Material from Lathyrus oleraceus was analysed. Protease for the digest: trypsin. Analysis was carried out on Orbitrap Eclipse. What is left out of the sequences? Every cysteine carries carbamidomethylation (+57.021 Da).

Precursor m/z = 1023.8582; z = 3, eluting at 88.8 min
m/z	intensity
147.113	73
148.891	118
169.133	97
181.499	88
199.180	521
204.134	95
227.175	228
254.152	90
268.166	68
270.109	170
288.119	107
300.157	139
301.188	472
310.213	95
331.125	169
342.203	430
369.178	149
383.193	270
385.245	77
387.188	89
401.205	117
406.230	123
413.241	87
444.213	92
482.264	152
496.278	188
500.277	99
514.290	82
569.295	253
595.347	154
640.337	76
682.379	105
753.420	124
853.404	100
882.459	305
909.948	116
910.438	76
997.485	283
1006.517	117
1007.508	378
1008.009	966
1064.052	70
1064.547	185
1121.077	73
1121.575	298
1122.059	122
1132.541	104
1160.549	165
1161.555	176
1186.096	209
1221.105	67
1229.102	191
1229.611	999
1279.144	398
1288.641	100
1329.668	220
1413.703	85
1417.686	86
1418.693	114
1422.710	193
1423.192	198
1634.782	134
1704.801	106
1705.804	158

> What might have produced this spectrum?
ILDATVSENLPVLATDEKYN[Deamidated]EAIYSTAK
Estimated probability: 0.99

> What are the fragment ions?
  147.113 y1
  199.180 a2
  227.175 b2
  270.109 DAT-H2O internal
  288.119 DAT internal
  300.157 LDA internal
  301.188 y3-H2O
  310.213 LPV internal
  331.125 SEN internal
  342.203 b3
  385.245 a4
  387.188 DATV internal
  401.205 LDAT internal
  406.230 y4
  413.241 b4
  444.213 SENL internal
  496.278 b5-H2O
  514.290 b5
  569.295 y5
  595.347 b6-H2O
  682.379 y6
  753.420 y7
  882.459 y8
  997.485 y9
  1007.508 y18 2+
  1064.052 y19 2+
  1121.077 y20 2+
  1160.549 y10
  1161.555 y10 isotope
  1229.102 y22 2+
  1288.641 y11
  1417.686 y12
  1418.693 y12 isotope
  1704.801 y15
  1705.804 y15 isotope